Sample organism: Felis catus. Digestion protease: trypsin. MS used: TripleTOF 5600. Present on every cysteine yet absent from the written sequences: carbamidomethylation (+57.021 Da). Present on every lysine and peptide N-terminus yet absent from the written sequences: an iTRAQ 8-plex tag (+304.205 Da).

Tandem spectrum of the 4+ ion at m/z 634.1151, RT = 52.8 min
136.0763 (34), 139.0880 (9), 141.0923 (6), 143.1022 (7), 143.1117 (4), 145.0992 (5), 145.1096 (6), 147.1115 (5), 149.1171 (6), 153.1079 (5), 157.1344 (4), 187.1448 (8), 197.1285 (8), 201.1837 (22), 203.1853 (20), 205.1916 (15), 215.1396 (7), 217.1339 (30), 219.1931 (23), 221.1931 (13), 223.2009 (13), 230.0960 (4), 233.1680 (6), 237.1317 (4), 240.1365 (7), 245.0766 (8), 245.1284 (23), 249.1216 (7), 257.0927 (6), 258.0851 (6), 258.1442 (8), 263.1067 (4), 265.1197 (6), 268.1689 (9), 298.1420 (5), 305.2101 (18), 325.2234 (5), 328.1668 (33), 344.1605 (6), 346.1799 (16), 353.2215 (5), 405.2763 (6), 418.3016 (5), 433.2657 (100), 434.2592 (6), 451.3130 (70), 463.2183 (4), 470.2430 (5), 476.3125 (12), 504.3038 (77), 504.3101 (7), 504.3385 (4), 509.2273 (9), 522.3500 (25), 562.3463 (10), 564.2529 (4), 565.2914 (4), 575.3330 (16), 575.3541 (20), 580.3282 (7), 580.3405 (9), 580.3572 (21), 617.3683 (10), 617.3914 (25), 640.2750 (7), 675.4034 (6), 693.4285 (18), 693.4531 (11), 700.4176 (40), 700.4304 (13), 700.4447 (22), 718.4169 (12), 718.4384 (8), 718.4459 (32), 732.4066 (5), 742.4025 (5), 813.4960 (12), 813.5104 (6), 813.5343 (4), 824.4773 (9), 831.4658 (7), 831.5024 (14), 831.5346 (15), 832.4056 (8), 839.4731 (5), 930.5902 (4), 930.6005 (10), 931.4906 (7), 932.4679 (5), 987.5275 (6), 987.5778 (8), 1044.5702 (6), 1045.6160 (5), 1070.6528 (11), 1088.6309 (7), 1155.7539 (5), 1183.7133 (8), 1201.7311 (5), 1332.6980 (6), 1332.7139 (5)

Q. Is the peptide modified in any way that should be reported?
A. No, none.

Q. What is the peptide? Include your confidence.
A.
1. QALTIVGTLPFTYMLEK, near certain

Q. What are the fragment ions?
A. 451.31 y1; 580.36 y2; 693.45 y3; 824.48 y4; 1332.71 y8; 433.27 b1; 504.31 b2; 617.39 b3; 718.44 b4; 831.53 b5; 930.59 b6; 1201.73 b9; 562.35 y2-H2O; 700.43 b4-H2O; 813.51 b5-H2O; 1070.65 b8-H2O; 1183.71 b9-H2O; 405.28 a1; 476.31 a2; 258.14 int. VGT; 640.28 int. PFTYM; 136.08 immonium Y; 305.21 intact tag

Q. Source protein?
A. Angiotensin-converting enzyme 2 (ACE2, Q56H28), residues 442 to 458 (shared; other genes: 1).

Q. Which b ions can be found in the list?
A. b1, b2, b3, b4, b5, b6 and b9.

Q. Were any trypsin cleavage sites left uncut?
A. Zero.

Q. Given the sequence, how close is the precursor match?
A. From the calculated m/z, 634.1194, an error of -6.9 ppm follows.